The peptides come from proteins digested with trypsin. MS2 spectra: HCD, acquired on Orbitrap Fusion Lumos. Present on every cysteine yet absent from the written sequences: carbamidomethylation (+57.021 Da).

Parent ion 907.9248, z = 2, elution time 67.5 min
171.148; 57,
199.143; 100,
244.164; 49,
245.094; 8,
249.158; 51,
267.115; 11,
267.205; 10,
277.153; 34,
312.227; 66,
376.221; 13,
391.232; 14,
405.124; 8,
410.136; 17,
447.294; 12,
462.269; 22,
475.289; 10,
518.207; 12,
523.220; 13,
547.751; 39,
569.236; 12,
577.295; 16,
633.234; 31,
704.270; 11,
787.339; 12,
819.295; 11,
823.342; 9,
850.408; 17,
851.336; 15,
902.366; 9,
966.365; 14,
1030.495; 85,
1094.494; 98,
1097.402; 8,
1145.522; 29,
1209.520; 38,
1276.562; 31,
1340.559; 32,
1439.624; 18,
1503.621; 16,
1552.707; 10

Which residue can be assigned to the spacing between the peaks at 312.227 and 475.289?
The gap equals 163.062 and corresponds to tyrosine (Y), which has a residue mass of 163.063.

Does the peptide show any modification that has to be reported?
Yes, modified as follows: oxidation on M8.

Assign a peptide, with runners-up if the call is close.
VVLYMDPM[Oxidation]CLDAFPK [0.95]

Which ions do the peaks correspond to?
244.164	y2+
391.232	y3+
462.269	y4+
577.295	y5+
850.408	y7+
1094.494	y9+
547.751	y9++
1209.520	y10+
1340.559	y11+
1503.621	y12+
199.143	b2+
312.227	b3+
475.289	b4+
1030.495	y9-CH4SO+
1145.522	y10-CH4SO+
1276.562	y11-CH4SO+
1439.624	y12-CH4SO+
1552.707	y13-CH4SO+
171.148	a2+
447.294	a4+
245.094	int PM[Oxidation]
249.158	int LY-CO
277.153	int LY
376.221	int VLY
405.124	int PM[Oxidation]C
410.136	int YMD
518.207	int PM[Oxidation]CL
523.220	int LYMD
633.234	int PM[Oxidation]CLD
704.270	int PM[Oxidation]CLDA